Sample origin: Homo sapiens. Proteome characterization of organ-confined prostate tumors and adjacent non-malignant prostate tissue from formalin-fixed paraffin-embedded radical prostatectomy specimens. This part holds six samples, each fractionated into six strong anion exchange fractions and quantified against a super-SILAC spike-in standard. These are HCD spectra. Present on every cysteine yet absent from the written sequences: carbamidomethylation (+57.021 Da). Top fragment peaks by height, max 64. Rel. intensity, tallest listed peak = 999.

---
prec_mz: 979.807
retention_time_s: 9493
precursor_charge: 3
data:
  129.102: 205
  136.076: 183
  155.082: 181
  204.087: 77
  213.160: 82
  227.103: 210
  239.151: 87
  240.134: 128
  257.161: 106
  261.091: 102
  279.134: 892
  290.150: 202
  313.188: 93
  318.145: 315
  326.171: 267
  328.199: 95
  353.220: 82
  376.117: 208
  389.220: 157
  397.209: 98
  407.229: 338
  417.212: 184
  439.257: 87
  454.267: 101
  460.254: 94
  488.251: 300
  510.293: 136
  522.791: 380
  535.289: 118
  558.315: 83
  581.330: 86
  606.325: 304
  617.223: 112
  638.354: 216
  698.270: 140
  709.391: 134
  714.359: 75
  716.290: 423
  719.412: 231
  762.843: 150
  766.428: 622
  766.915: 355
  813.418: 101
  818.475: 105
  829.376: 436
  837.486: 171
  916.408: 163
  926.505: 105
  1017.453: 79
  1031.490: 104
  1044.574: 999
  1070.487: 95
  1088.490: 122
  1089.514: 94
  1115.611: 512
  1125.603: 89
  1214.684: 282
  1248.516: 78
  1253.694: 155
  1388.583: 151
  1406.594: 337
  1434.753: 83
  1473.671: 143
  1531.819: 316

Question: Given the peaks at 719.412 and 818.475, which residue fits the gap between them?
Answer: The match is valine (V): gap 99.063, residue mass 99.068.

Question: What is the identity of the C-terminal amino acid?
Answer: The residue is tyrosine (Y).

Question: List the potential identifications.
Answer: {"MEDPGSVLSTACGTPGYVAPEVLAQKPY": "99%"}

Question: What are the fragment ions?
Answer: 1044.574: y9, 279.134: y2, 1115.611: y10, 829.376: b8, 716.290: b7, 522.791: y9^2+, 407.229: y3, 1406.594: b14, 1531.819: y14, 318.145: PGY internal, 606.325: y5, 488.251: PGYVA internal, 1214.684: y11, 326.171: PEV internal, 719.412: y6, 638.354: PEVLAQ internal, 227.103: PE internal, 376.117: b3, 417.212: PGYV internal, 136.076: imm(Y), 155.082: PG internal, 916.408: b9, 389.220: y3-18, 1388.583: b14-18, 510.293: PEVLA internal, 1088.490: b11, 535.289: y4, 617.223: b6, 257.161: QK internal, 818.475: y7, 261.091: b2, 454.267: PGSVL internal, 397.209: VAPE internal, 1070.487: b11-18, 328.199: AQK internal, 313.188: LAQ internal, 439.257: PEVL internal, 1434.753: y13, 558.315: y10^2+, 213.160: VL internal, 1017.453: b10, 1248.516: b12

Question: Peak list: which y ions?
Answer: y2, y3, y4, y5, y6, y7, y9, y10, y11, y13 and y14.

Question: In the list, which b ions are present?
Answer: b2, b3, b6, b7, b8, b9, b10, b11, b12 and b14.

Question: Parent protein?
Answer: Calcium/calmodulin-dependent protein kinase type 1 (CAMK1, Q14012), residues 168 to 195.